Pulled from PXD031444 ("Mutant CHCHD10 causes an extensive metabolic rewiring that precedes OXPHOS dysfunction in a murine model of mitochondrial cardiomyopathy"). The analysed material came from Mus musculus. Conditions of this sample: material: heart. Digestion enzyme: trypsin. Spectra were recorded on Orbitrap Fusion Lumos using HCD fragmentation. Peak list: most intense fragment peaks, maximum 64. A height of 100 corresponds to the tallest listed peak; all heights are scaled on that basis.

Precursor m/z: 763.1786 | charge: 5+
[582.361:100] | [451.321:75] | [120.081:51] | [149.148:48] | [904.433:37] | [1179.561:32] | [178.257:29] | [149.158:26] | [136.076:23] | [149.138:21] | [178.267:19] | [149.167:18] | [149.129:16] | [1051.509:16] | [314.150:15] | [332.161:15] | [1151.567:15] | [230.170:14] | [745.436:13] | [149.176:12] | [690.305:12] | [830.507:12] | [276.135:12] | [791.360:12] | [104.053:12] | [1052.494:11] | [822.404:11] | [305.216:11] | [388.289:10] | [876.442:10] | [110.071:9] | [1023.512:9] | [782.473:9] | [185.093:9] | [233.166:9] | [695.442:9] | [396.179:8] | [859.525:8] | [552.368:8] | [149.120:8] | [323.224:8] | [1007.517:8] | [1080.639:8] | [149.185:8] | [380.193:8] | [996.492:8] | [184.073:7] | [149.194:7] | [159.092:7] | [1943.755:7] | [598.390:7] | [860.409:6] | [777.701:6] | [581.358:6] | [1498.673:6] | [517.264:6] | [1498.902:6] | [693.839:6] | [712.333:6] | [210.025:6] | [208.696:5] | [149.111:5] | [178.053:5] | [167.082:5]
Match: FRC(cam)PETLFQPSFIGM(ox)ESAGIHETTYNSIMK(tmtpro) (0.80) / FRC(cam)PETLFQPSFIGMESAGIH(ox)ETTYNSIMK(tmtpro) (0.10) / something unlisted (0.10)
Too few site-determining ions to place the modification firmly.
Neutral mass: 3810.857 Da
Identified fragments under the best match: 582.36 -> y2, 451.32 -> y1, 120.08 -> imm. F, 904.43 -> b7, 1179.56 -> b9, 136.08 -> imm. Y, 1051.51 -> b8, 314.15 -> internal PSF-H2O, 332.16 -> internal PSF, 1151.57 -> y18 2+, 690.31 -> b5, 276.14 -> internal FQ, 791.36 -> b6, 104.05 -> imm. M, 305.22 -> intact tag, 876.44 -> y13-NH3 2+, 110.07 -> imm. H, 1023.51 -> a8, 782.47 -> y4, 185.09 -> internal PS, 695.44 -> y3, 396.18 -> b6 2+, 380.19 -> internal IHE, 167.08 -> internal PS-H2O